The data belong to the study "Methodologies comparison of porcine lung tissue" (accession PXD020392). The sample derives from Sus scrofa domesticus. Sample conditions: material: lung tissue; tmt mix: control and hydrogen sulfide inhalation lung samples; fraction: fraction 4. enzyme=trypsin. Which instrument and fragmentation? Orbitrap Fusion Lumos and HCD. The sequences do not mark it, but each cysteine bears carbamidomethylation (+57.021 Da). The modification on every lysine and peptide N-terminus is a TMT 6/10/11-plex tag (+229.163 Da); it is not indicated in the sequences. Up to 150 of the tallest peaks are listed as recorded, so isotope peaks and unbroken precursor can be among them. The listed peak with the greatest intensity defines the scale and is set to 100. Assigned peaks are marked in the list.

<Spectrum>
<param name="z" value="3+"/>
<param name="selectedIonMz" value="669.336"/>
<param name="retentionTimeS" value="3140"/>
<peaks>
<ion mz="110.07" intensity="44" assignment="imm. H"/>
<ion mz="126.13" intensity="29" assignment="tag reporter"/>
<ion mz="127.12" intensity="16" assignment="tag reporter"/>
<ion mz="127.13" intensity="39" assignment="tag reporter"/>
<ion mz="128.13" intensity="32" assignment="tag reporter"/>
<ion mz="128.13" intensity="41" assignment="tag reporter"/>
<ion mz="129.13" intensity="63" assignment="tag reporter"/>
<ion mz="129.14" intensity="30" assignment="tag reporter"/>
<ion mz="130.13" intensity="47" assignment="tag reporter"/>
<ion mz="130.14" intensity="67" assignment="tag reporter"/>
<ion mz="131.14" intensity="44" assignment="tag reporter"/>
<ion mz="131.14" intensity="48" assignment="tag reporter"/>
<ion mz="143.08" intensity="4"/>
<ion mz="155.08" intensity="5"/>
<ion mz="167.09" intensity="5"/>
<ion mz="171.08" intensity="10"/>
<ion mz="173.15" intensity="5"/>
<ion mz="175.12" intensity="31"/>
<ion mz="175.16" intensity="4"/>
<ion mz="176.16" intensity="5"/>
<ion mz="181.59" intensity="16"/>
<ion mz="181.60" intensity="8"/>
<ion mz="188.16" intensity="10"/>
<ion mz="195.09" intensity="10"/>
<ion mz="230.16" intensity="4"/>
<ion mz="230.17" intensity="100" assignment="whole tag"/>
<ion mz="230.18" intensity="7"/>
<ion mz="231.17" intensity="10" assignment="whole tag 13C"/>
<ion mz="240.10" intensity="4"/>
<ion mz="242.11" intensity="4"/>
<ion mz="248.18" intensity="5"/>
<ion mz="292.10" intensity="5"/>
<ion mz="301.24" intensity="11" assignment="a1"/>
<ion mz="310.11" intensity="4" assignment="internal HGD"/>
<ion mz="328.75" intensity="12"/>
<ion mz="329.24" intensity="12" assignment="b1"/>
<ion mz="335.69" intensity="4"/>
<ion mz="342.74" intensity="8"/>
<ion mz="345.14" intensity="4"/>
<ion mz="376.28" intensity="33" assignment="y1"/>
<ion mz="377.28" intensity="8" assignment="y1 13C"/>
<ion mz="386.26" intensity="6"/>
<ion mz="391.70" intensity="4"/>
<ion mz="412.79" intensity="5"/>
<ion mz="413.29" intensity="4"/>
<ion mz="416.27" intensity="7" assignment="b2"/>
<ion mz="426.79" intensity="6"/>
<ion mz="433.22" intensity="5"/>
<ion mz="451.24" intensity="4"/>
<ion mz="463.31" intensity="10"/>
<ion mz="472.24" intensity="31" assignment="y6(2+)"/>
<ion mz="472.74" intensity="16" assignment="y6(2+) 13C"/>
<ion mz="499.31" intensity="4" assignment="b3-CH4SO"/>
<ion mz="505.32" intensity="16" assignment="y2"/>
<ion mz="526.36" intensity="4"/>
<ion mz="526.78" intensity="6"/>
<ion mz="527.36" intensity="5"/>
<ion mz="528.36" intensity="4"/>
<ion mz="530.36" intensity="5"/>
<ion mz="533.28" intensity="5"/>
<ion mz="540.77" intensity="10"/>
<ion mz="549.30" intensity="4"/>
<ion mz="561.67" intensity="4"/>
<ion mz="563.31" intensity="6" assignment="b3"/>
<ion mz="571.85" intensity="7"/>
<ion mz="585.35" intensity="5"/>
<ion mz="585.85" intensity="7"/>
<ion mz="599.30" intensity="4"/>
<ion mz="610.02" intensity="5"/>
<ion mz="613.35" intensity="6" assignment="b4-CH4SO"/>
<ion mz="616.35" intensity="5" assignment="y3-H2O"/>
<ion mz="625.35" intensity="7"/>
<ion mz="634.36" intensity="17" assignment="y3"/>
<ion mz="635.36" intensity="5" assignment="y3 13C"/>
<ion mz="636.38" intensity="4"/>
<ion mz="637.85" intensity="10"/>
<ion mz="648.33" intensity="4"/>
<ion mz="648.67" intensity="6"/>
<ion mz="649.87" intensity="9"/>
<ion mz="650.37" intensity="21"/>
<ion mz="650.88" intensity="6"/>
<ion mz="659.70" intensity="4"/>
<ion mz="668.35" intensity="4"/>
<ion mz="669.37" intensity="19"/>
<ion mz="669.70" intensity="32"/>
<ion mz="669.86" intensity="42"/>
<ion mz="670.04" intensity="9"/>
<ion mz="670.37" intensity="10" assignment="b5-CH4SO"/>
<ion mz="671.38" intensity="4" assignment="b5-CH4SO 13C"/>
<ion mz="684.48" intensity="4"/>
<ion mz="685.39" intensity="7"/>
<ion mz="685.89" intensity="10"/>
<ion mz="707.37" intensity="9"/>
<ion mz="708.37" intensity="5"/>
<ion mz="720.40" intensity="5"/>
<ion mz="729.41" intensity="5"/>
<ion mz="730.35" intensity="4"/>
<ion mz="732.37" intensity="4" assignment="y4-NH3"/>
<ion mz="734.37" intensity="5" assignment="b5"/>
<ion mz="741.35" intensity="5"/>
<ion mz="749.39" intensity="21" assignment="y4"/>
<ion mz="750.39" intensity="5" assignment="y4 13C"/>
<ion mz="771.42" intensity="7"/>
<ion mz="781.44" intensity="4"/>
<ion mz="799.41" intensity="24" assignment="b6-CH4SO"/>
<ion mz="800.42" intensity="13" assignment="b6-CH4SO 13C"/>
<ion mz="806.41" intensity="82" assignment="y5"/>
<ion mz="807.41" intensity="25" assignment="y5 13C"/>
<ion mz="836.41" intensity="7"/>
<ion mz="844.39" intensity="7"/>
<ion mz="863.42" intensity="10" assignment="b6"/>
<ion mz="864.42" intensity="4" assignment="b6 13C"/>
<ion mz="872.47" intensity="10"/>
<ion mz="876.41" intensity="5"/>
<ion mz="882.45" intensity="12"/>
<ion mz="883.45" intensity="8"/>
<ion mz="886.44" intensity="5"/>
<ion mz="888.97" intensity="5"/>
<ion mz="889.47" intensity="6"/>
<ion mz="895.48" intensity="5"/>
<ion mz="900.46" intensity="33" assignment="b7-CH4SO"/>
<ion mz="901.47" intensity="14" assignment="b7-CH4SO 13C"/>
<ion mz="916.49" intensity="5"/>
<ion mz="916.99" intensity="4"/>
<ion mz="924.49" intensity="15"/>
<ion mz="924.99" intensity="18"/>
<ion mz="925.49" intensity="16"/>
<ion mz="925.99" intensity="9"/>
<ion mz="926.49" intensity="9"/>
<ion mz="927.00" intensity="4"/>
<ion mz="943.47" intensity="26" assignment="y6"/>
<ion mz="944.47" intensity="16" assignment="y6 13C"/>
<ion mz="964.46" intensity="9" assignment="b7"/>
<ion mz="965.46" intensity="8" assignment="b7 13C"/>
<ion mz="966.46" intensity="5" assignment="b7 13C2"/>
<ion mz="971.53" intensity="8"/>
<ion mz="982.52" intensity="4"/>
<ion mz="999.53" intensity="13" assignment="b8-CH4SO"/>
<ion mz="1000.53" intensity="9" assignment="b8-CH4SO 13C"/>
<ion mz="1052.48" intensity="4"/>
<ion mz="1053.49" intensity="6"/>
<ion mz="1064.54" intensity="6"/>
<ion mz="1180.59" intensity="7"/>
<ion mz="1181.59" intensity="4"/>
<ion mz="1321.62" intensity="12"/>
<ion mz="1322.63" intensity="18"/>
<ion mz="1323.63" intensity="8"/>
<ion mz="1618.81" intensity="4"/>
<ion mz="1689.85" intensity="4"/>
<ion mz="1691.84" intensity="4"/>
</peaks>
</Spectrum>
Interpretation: VSM(+15.99)NGETVHGDEEK, very high
Modifications: oxidation on M3 | Chemical formula: C77[13C]8H138N20[15N]2O31S | Theoretical neutral mass: 2004.9828 Da | Bond coverage: 12 of 13 | Observed mass: 2004.986 Da